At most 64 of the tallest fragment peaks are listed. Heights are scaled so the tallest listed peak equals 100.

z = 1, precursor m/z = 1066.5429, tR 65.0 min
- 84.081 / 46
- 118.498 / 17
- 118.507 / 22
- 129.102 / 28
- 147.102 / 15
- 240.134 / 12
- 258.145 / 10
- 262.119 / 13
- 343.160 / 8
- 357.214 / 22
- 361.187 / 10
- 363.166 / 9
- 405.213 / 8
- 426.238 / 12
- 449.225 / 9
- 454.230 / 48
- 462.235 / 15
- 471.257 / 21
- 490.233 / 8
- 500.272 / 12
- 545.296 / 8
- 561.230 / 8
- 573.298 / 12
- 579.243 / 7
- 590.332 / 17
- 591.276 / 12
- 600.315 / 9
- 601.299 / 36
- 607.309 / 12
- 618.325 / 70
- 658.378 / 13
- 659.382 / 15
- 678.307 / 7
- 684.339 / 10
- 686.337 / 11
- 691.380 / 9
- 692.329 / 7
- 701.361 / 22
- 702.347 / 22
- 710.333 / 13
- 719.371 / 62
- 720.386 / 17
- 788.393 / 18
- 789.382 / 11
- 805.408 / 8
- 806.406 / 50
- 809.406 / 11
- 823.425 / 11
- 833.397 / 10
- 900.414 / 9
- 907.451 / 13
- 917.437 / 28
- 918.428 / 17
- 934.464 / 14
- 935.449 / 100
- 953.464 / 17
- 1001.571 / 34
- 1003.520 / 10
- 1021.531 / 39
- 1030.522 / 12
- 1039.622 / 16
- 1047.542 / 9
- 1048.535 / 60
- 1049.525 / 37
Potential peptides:
1) KEVNFTSEL	0.99
Chemical formula: C47H75N11O17 | Bond coverage: 7 of 8 | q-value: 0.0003 | Organism: Homo sapiens | Measured neutral mass: 1065.536 Da
Annotated peaks: 84.081 immonium K-NH3 | 258.145 b2 | 262.119 int. NF | 343.160 int. EVN | 357.214 b3 | 361.187 int. VNF | 363.166 int. NFT | 449.225 y4 | 454.230 b4-NH3 | 462.235 int. VNFT | 471.257 b4 | 490.233 int. EVNF | 590.332 a5 | 600.315 b5-H2O | 601.299 b5-NH3 | 618.325 b5 | 691.380 a6 | 692.329 y6-H2O | 701.361 b6-H2O | 702.347 b6-NH3 | 710.333 y6 | 719.371 b6 | 788.393 b7-H2O | 789.382 b7-NH3 | 806.406 b7 | 809.406 y7 | 907.451 a8 | 917.437 b8-H2O | 918.428 b8-NH3 | 935.449 b8 | 1048.535 precursor-H2O | 1049.525 precursor-NH3

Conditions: Biological source: Homo sapiens. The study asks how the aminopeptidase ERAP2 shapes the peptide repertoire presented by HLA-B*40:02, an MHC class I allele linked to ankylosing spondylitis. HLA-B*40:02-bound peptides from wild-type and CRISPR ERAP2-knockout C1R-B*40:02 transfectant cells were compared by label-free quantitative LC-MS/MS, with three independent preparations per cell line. The sample: strain: HMy2.C1R transfected with HLA-B*40:02; material: B lymphoblastoid cells; extract: HLA class I-bound peptides (W6/32 immunoaffinity, acid elution). The experiment did not involve protease digestion of the sample. Fragment spectra were generated by HCD and measured on Q Exactive.